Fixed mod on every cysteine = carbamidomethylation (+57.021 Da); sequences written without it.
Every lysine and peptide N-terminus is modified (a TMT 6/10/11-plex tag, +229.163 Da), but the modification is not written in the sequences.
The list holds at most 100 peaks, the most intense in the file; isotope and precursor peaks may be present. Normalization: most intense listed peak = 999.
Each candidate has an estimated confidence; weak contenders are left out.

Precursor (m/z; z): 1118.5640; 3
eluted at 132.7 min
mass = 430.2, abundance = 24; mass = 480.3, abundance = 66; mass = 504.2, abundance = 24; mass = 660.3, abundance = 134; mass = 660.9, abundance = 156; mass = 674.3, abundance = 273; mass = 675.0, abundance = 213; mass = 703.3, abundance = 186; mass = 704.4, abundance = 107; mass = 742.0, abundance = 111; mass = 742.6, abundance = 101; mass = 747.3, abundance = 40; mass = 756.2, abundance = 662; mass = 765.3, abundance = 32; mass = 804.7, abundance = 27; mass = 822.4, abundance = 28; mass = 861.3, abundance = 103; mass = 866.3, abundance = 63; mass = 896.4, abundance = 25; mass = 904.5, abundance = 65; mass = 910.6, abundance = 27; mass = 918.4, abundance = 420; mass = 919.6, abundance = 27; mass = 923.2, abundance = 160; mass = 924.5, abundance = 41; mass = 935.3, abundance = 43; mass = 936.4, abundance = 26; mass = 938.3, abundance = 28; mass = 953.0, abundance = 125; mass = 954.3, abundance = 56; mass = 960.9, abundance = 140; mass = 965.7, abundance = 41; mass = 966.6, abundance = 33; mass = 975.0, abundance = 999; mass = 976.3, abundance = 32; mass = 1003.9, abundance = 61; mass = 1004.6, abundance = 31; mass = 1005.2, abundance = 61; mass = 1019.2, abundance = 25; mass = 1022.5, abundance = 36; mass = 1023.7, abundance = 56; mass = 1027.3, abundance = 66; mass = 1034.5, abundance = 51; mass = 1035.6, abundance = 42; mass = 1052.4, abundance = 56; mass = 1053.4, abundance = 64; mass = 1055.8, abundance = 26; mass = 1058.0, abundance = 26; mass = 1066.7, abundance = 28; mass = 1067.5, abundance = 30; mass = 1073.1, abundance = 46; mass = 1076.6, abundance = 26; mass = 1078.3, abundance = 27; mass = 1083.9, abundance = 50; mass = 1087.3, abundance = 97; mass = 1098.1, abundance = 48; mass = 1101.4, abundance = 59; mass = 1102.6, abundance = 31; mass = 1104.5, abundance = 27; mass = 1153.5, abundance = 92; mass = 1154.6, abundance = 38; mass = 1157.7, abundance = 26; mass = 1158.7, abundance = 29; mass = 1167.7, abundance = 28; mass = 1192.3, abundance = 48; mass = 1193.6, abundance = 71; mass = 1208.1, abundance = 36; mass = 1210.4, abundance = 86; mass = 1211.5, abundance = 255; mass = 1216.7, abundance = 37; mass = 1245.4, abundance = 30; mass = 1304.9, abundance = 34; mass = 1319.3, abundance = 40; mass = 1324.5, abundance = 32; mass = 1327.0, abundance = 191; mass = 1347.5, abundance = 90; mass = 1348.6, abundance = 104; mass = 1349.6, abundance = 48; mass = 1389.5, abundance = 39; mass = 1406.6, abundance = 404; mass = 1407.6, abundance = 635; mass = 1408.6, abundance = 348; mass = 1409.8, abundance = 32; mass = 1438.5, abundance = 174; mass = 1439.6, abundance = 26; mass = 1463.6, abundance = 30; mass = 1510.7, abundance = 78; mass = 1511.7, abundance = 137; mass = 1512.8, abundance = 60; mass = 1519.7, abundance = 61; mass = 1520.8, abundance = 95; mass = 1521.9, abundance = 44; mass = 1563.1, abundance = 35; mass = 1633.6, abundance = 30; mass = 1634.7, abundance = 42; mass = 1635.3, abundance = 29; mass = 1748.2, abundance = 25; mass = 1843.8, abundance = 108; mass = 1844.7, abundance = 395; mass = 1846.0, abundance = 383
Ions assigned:
822.4  y7
923.2  y8 +T
1406.6  y13
1519.7  y14 +L
1633.6  y15 +N
1843.8  y17 +PL
1003.9  y18^2+ +Y
430.2  b2 +AE
703.3  b5 +SAD
866.3  b6 +Y
953.0  b7 +S
1052.4  b8 +V
1153.5  b9 +T
1210.4  b10 +G
1347.5  b11 +H
674.3  b11^2+
1510.7  b12 +Y
756.2  b12^2+
861.3  b14^2+ +PL
918.4  b15^2+ +N
1389.5  y13-NH3
675.0  a5
704.4  b5 isotope
1154.6  b9 isotope
Best hit: AESADYSVTGHYPLNLPSVTVTNLDTFGR
Match confidence: 0.99
PTMs: only the fixed ones; Theoretical neutral mass: 3352.6778 Da; Protein match: Neurabin-1 (Ppp1r9a, H3BJD6); Organism: Mus musculus; Measured neutral mass: 3352.670 Da

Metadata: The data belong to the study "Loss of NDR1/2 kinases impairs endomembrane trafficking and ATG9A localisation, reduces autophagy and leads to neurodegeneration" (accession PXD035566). Sample origin: Mus musculus. The sample: strain: C57BL/6J background; material: hippocampus; time: postnatal day 20; extract: total proteome (phospho-enrichment flow-through), high-pH reversed-phase fraction; tmt mix: 5 control and 5 Ndr1/2 double knockout hippocampi; fraction: high-pH fraction 4. Protease for the digest: trypsin. The measurements used Orbitrap Eclipse as the mass spectrometer and CID for fragmentation. Fragment m/z values are accurate only to about 0.5.